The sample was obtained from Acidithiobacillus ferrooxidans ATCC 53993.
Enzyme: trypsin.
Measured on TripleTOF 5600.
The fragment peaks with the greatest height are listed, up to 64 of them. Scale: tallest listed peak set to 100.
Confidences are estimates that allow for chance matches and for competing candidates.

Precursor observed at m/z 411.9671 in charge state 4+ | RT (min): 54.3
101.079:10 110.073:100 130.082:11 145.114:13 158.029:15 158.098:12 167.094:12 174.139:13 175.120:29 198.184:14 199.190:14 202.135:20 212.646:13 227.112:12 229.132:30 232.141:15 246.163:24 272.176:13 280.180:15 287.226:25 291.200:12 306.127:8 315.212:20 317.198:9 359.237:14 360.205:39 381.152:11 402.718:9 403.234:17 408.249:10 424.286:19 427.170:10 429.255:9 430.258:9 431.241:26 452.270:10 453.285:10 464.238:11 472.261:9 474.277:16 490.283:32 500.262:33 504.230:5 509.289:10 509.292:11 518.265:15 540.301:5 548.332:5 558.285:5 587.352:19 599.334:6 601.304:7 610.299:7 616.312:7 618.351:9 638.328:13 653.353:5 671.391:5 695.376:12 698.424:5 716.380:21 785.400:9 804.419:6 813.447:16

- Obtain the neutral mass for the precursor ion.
  From (m/z − 1.00728) × 4 we get 1643.839 Da.

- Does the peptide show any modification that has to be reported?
  Yes, the peptide carries an iTRAQ 4-plex tag on the N-terminus.

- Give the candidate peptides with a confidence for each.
  (itraq4)-GLHGEGHPELDLAR
Chance of being right: 99%
Other possibilities: none close

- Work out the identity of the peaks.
  imm. H 110.073; a1 174.139; y1 175.120; b1 202.135; y2-17 229.132; b2 315.212; y3 359.237; a3 424.286; b3 452.270; b4 509.292; y5 587.352; b5 638.328; y6 716.380; y7 813.447